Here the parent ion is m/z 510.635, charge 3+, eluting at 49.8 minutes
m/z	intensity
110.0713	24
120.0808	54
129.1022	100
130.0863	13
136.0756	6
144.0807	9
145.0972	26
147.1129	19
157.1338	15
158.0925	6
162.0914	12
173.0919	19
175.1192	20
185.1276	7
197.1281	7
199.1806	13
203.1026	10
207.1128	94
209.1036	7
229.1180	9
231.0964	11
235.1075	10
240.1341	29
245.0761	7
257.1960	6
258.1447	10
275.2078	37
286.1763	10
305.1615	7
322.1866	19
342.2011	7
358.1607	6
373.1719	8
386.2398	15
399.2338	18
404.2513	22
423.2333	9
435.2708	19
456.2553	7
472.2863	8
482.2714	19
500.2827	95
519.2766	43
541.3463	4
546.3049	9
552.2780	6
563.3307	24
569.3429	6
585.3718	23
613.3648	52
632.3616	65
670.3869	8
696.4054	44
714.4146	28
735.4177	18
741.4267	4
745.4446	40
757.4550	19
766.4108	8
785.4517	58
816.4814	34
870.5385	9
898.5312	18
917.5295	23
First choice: RIETITALLDEKK
Match confidence: 99%
Also possible: none
Calculated mass: 1528.8825 Da | Share of listed intensity explained: 71% | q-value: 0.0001 | Source protein: Ribosomal silencing factor RsfS (rsfS, A0AAW8XEF1) | Position in protein: 4-16 | Species: Helicobacter pylori | Observed mass: 1528.883 Da | Residues the ladder does not order: R1-E3
Annotation:
* 147.1129 = y_1
* 275.2078 = y_2
* 404.2513 = y_3
* 519.2766 = y_4
* 632.3616 = y_5
* 745.4446 = y_6
* 816.4814 = y_7
* 917.5295 = y_8
* 399.2338 = b_3
* 500.2827 = b_4
* 613.3648 = b_5
* 714.4146 = b_6
* 785.4517 = b_7
* 898.5312 = b_8
* 129.1022 = y_1-H2O
* 130.0863 = y_1-NH3
* 257.1960 = y_2-H2O
* 386.2398 = y_3-H2O
* 482.2714 = b_4-H2O
* 696.4054 = b_6-H2O
* 472.2863 = a_4
* 585.3718 = a_5
* 757.4550 = a_7
* 870.5385 = a_8
* 145.0972 = internal TA-CO
* 157.1338 = internal AL-CO
* 173.0919 = internal TA
* 185.1276 = internal AL
* 203.1026 = internal ET-CO
* 229.1180 = internal LD
* 231.0964 = internal ET
* 240.1341 = internal EK-H2O
* 245.0761 = internal DE
* 258.1447 = internal EK
* 286.1763 = internal ITA
* 342.2011 = internal LLD
* 358.1607 = internal LDE
* 373.1719 = internal DEK

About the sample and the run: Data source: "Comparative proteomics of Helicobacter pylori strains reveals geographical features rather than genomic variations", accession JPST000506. Sample details: organism: Helicobacter pylori. Proteolytic enzyme: trypsin.